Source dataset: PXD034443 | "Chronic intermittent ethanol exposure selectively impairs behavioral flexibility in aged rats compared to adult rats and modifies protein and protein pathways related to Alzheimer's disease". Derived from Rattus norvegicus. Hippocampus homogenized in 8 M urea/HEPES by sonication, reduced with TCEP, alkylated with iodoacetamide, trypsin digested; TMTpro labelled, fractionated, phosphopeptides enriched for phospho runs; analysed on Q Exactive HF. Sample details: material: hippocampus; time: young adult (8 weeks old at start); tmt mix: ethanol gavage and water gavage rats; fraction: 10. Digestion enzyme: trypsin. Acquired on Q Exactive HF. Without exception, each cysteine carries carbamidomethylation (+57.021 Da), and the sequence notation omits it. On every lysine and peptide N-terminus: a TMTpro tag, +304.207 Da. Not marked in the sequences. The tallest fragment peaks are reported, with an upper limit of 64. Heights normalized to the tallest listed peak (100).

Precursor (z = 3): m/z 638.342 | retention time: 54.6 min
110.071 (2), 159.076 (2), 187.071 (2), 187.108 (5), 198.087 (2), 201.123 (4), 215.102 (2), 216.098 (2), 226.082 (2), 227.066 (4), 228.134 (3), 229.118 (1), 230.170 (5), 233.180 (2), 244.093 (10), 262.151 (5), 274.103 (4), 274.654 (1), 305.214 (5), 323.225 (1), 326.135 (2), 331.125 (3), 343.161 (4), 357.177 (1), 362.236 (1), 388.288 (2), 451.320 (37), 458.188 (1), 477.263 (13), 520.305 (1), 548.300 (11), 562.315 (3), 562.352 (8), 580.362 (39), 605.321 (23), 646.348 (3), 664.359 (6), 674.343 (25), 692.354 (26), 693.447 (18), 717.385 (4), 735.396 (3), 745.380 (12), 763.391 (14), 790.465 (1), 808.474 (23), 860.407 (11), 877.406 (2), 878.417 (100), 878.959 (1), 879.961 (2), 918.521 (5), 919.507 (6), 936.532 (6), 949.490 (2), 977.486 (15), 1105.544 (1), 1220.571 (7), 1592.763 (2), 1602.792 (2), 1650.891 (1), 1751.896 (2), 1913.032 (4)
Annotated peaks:
451.32  y1 +K
580.36  y2 +E
693.45  y3 +L
808.47  y4 +D
936.53  y5 +Q
362.24  b1 +G
477.26  b2 +D
548.30  b3 +A
605.32  b4 +G
692.35  b5 +S
763.39  b6 +A
878.42  b7 +D
977.49  b8 +V
1105.54  b9 +Q
1220.57  b10 +D
562.35  y2-H2O
790.47  y4-H2O
918.52  y5-H2O
919.51  y5-NH3
674.34  b5-H2O
745.38  b6-H2O
860.41  b7-H2O
520.31  a3
664.36  a5
735.40  a6
949.49  a8
159.08  SA internal
187.07  DA internal
187.11  DV-CO internal
198.09  AGS-H2O internal
201.12  DL-CO internal
215.10  DV internal
216.10  AGS internal
228.13  VQ internal
229.12  DL internal
244.09  QD internal
274.10  SAD internal
331.13  DAGS internal
343.16  DVQ internal
357.18  QDL internal
458.19  DVQD internal
305.21  intact tag
Candidate sequences:
* GDAGSADVQDLEK	secure
Mods: only the fixed ones | Chemical formula: C68[13C]14H135N17[15N]4O30 | Calculated monoisotopic mass: 1912.0035 Da | Intensity explained: 90% | Bond coverage: 12 of 12 | Precursor neutral mass: 1912.004 Da